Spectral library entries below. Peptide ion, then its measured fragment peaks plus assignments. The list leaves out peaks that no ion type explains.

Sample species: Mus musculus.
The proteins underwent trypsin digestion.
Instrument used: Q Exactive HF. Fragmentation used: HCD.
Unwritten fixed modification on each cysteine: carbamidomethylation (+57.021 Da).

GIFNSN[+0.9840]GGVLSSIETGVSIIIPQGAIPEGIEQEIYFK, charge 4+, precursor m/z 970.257
101.071	8	immonium Q
102.055	5	immonium E
120.081	43	immonium F
129.102	16	y1-H2O+
130.086	9	y1-NH3+
136.076	16	immonium Y
143.118	11	a2+
147.113	19	y1+
171.112	8	b2+
242.150	4	int. GAI
257.124	6	int. QGA
258.144	4	int. TGV
283.139	43	int. PQG
284.123	11	int. PEG
294.181	16	y2+
314.206	13	int. SII
318.180	6	b3+
339.202	6	int. IPQ
341.183	4	y5-H2O++
354.176	75	int. PQGA
370.208	6	int. QGAI
396.223	5	int. IPQG
397.207	7	int. IPEG
432.223	5	b4+
452.286	4	int. IIPQ
457.243	16	y3+
467.260	58	int. PQGAI
500.235	5	int. IEQE
519.255	7	b5+
526.250	6	int. PEGIE
570.327	8	y4+
654.307	4	int. PEGIEQ
676.837	11	y11++
699.368	8	y5+
827.432	8	y6+
829.379	4	b9-H2O+
830.368	7	b9-NH3+
847.391	11	b9+
909.962	6	y16++
943.455	7	b10-NH3+
956.470	12	y7+
960.475	8	b10+
1116.526	5	b12-H2O+
1117.523	6	b12-H2O+ isotope
1126.574	21	y9+
1134.533	5	b12+
1229.621	4	b13-H2O+
1255.616	6	y10+
1352.671	100	y11+
1593.805	5	y14+
1818.916	6	y16+
Est. probability: 95%

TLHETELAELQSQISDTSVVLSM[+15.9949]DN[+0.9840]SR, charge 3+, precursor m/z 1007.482
101.071	36	immonium Q
102.055	10	immonium E
104.053	6	immonium M
110.071	24	immonium H
175.119	17	y1+
215.138	11	b2+
262.150	100	y2+
311.170	6	int. LQS-H2O
314.169	8	int. ELA
320.123	8	y5++
329.181	12	int. LQS
352.197	9	b3+
377.176	17	y3+
457.239	6	int. LQSQ
481.239	10	b4+
582.288	7	b5+
662.268	7	y6-CH4SO+
693.316	6	b6-H2O+
711.328	14	b6+
726.272	33	y6+
775.359	9	y7-CH4SO+
824.410	16	b7+
839.357	29	y7+
874.424	12	y8-CH4SO+
895.453	29	b8+
938.425	25	y8+
1024.489	50	b9+
1037.489	5	y9+
1124.527	12	y10+
1137.574	19	b10+
1225.563	7	y11+
1265.632	8	b11+
1266.640	10	b11+ isotope
1363.633	10	y13-CH4SO+
1427.617	12	y13+
Est. probability: 99%